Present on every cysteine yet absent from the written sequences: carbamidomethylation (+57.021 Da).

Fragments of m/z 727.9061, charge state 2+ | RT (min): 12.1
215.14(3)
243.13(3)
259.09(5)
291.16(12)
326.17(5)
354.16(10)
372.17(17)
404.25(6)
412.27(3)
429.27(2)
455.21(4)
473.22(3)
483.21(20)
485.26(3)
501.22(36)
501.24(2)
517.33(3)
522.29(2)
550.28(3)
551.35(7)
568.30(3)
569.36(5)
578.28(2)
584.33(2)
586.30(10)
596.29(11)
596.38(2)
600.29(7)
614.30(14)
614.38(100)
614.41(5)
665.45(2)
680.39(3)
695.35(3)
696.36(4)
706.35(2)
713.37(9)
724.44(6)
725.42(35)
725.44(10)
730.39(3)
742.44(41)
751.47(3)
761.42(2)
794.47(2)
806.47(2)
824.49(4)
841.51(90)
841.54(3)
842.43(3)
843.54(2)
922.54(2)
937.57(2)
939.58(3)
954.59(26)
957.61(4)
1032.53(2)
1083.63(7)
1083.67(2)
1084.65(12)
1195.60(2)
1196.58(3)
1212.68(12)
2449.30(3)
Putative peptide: EIEELKELLPEI - about even
Observed mass: 1453.798 Da
Ion assignments: 215.14 = a2, 243.13 = b2, 259.09 = int EE, 354.16 = b3-H2O, 372.17 = b3, 473.22 = a4, 483.21 = b4-H2O, 485.26 = int IEEL, 501.22 = b4, 596.29 = b5-H2O, 614.30 = b5, 841.51 = y7, 937.57 = y8-NH3, 954.59 = y8, 1083.63 = y9, 1212.68 = y10

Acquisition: Material from Mus musculus was analysed. Recorded for this sample: material: sperm; genotype: wild type; extract: urea lysate, trypsin digest. Peptides were produced with trypsin as the protease. The peptides were measured on timsTOF Pro.